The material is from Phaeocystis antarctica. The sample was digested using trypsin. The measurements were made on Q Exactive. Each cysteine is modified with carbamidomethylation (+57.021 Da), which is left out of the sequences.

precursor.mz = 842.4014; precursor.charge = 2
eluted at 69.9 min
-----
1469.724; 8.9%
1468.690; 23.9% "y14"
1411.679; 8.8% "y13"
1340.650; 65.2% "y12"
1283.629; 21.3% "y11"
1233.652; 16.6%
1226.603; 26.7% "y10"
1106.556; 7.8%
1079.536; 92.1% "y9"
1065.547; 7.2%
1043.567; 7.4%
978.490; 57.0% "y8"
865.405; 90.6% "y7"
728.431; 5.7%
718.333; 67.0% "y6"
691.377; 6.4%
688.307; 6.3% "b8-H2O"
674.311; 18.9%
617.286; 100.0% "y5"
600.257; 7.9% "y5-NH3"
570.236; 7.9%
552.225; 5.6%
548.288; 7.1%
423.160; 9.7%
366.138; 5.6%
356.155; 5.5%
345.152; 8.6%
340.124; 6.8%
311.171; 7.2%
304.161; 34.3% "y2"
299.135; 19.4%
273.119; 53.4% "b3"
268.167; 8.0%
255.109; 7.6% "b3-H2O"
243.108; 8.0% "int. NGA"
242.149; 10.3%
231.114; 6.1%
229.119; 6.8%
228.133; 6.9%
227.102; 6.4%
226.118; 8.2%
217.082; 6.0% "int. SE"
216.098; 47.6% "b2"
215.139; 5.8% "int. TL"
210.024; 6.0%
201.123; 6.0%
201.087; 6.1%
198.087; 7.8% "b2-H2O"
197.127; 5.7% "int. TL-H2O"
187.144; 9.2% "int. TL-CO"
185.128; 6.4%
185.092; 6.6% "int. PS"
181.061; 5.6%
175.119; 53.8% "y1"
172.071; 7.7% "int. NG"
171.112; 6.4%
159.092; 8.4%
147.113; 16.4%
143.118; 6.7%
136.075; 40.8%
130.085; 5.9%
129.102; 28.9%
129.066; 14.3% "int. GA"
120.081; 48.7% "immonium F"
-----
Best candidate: TNGAGGFTLFTPSEER (0.99)
Modified residues: none
Elemental formula: C73H110N20O26
Theoretical neutral mass: 1682.7900 Da
Precursor error: -1.0 ppm
Matched intensity: 71%
Cleavages seen: 12 of 15
Measured neutral mass: 1682.788 Da
Order taken from the database: T1-N2, P12-E14